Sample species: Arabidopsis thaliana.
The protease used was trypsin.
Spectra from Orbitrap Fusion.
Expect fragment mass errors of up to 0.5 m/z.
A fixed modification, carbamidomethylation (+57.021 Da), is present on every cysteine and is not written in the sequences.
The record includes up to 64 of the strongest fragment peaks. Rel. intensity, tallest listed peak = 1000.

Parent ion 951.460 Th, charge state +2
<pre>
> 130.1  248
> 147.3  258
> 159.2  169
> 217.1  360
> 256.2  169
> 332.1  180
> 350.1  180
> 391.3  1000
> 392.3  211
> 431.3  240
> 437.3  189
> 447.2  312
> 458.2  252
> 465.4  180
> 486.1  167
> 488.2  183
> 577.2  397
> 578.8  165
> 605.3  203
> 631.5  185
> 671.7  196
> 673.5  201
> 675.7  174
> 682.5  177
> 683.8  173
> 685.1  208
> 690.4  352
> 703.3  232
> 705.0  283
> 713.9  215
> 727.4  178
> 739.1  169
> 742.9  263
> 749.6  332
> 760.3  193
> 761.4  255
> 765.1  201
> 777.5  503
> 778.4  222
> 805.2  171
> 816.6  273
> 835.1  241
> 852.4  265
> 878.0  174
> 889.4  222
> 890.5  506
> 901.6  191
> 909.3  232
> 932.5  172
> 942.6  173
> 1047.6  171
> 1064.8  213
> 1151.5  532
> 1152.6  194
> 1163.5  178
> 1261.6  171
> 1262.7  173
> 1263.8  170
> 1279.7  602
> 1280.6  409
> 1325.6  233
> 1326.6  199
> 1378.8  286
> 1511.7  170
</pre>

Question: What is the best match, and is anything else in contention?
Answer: FSDSSVQSDMKLWPFK (confidence 99%)

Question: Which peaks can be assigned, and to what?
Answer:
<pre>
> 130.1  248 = y1-NH3+
> 147.3  258 = y1+
> 159.2  169 = W immonium
> 217.1  360 = b2-H2O+
> 256.2  169 = n/a
> 332.1  180 = b3-H2O+
> 350.1  180 = b3+
> 391.3  1000 = y3+
> 392.3  211 = y3+ iso1
> 431.3  240 = n/a
> 437.3  189 = b4+
> 447.2  312 = n/a
> 458.2  252 = n/a
> 465.4  180 = n/a
> 486.1  167 = n/a
> 488.2  183 = n/a
> 577.2  397 = y4+
> 578.8  165 = n/a
> 605.3  203 = b6-H2O+
> 631.5  185 = n/a
> 671.7  196 = n/a
> 673.5  201 = n/a
> 675.7  174 = n/a
> 682.5  177 = n/a
> 683.8  173 = n/a
> 685.1  208 = n/a
> 690.4  352 = y5+
> 703.3  232 = n/a
> 705.0  283 = n/a
> 713.9  215 = n/a
> 727.4  178 = n/a
> 739.1  169 = n/a
> 742.9  263 = n/a
> 749.6  332 = n/a
> 760.3  193 = n/a
> 761.4  255 = n/a
> 765.1  201 = n/a
> 777.5  503 = n/a
> 778.4  222 = n/a
> 805.2  171 = n/a
> 816.6  273 = n/a
> 835.1  241 = n/a
> 852.4  265 = n/a
> 878.0  174 = y15++
> 889.4  222 = n/a
> 890.5  506 = n/a
> 901.6  191 = n/a
> 909.3  232 = n/a
> 932.5  172 = y7-NH3+
> 942.6  173 = precursor-H2O++
> 1047.6  171 = y8-NH3+
> 1064.8  213 = y8+
> 1151.5  532 = y9+
> 1152.6  194 = y9+ iso1
> 1163.5  178 = n/a
> 1261.6  171 = n/a
> 1262.7  173 = y10-NH3+
> 1263.8  170 = y10-NH3+ iso1
> 1279.7  602 = y10+
> 1280.6  409 = y10+ iso1
> 1325.6  233 = b12+
> 1326.6  199 = b12+ iso1
> 1378.8  286 = y11+
> 1511.7  170 = b13+
</pre>